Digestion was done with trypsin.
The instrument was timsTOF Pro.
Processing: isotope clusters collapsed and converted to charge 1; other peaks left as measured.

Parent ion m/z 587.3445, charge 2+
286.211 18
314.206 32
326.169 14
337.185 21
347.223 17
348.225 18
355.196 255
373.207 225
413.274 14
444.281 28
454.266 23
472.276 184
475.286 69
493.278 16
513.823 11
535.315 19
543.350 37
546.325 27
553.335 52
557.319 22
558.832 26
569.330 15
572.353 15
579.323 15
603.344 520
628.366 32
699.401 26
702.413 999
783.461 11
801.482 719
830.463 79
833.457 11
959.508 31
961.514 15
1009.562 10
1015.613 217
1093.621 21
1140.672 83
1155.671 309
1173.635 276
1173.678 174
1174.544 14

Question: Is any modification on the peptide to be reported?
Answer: Yes, report hydroxyisobutyrylation on K3.

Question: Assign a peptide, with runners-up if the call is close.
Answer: GTK(+86.04)VVGAQSLK, probability 0.90

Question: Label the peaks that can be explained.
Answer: 286.211 -> internal K(+86.04)V-CO, 314.206 -> internal K(+86.04)V, 355.196 -> b3-H2O+, 373.207 -> b3+, 413.274 -> internal K(+86.04)VV, 444.281 -> a4+, 454.266 -> b4-H2O+, 472.276 -> b4+, 475.286 -> y4+, 546.325 -> y5+, 553.335 -> b5-H2O+, 558.832 -> y10++, 603.344 -> y6+, 628.366 -> b6+, 699.401 -> b7+, 702.413 -> y7+, 801.482 -> y8+, 1009.562 -> b10-H2O+, 1015.613 -> y9+, 1173.678 -> parent+

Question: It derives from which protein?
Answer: 6-phosphogluconate dehydrogenase, decarboxylating (Pgd, Q9DCD0), residues 49 to 59.